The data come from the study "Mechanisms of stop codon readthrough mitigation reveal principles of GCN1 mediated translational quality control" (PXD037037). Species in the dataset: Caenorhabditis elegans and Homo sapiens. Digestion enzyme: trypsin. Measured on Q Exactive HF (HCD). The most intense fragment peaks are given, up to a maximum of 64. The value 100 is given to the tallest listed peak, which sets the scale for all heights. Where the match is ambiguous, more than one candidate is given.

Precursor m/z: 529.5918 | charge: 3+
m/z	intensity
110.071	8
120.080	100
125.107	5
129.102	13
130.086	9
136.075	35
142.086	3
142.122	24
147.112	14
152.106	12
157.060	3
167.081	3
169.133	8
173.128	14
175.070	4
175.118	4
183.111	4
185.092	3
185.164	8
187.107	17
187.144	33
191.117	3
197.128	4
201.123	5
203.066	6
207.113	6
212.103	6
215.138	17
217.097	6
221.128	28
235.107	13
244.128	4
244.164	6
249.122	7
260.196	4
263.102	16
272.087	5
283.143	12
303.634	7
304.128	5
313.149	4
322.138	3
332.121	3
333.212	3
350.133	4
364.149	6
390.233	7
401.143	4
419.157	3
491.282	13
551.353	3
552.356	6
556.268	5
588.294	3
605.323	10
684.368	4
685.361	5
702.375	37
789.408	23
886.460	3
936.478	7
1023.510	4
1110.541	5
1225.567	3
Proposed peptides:
1. LTFDSSFSPNTGK[+58.0055]K (confidence 75%)
2. none of these (confidence 25%)
Observed mass: 1585.754 Da
What each peak is:
147.112	y_1
333.212	y_2
390.233	y_3
491.282	y_4
605.323	y_5
702.375	y_6
789.408	y_7
936.478	y_8
1023.510	y_9
1110.541	y_10
1225.567	y_11
215.138	b_2
129.102	y_1-H2O
130.086	y_1-NH3
187.107	y_3-NH3^2
588.294	y_5-NH3
684.368	y_6-H2O
197.128	b_2-H2O
187.144	a_2
157.060	internal SS-H2O
167.081	internal SP-H2O
175.070	internal SS
185.092	internal SP
203.066	internal DS
207.113	internal SF-CO
212.103	internal PN
217.097	internal SF-H2O
221.128	internal TF-CO
235.107	internal SF
244.128	internal GK[+58.0055]
249.122	internal TF
263.102	internal FD
304.128	internal SSF-H2O
313.149	internal PNT
322.138	internal SSF
332.121	internal FDS-H2O
350.133	internal FDS
364.149	internal TFD
556.268	internal PNTGK[+58.0055]
120.080	F immonium